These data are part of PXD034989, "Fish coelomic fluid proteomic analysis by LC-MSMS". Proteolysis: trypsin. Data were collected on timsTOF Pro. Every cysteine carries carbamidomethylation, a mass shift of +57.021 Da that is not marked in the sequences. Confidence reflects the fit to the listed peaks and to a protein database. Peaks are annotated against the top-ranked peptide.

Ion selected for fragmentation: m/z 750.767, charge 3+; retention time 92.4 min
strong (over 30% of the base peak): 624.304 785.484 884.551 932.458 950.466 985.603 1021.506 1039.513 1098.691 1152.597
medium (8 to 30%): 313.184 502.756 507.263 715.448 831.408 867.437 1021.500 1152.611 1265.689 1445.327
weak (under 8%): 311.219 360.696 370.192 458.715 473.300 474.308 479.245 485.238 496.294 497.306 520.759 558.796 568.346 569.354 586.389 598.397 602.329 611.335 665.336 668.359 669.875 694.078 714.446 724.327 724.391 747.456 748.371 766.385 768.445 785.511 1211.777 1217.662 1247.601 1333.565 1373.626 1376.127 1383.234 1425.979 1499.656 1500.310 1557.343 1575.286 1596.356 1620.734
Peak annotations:
m/z 473.30: y(5)+
m/z 586.39: y(6)+
m/z 714.45: y(7)+
m/z 785.48: y(8)+
m/z 884.55: y(9)+
m/z 985.60: y(10)+
m/z 1098.69: y(11)+
m/z 1211.78: y(12)+
m/z 507.26: b(4)+
m/z 665.34: b(6)+
m/z 766.39: b(7)+
m/z 867.44: b(8)+
m/z 1039.51: b(10)+
m/z 1152.60: b(11)+
m/z 1265.69: b(12)+
m/z 748.37: b(7)-H2O+
m/z 950.47: b(9)-H2O+
m/z 1021.51: b(10)-H2O+
m/z 724.39: b(14)-H2O++
m/z 313.18: int AQI
First choice: HQLQTGTTTAILTVAQIIAAAK (0.99)
Chemical formula: C99H172N28O31
Theoretical neutral mass: 2249.2743 Da
Share of listed intensity explained: 57%
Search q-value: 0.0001
Protein match: Complement C3-like (LOC115157304, A0A673WXD8)
Protein positions: 284-305
Residues whose order the peaks leave open: H1-Q4, T5-G6, T9-A10, I18-K22